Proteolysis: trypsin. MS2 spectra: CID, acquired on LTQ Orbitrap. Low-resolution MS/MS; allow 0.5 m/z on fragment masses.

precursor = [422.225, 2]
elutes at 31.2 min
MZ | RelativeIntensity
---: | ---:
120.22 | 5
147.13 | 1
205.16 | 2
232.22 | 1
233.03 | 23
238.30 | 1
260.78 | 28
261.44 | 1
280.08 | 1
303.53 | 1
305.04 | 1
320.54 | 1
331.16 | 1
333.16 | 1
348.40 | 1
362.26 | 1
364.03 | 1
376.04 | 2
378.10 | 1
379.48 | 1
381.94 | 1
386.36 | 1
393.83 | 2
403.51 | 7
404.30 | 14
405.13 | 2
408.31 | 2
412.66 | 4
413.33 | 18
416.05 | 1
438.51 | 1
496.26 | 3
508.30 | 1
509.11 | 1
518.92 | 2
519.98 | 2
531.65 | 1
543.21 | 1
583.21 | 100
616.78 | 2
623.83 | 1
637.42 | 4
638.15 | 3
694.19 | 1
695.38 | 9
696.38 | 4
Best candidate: M(ox)LELGHK
Posterior probability: 70%
Other contenders: other (30%)
Peak labels: {"a2": 233.03, "b2": 260.78, "p-H2O(2+)": 413.33, "y5": 583.21}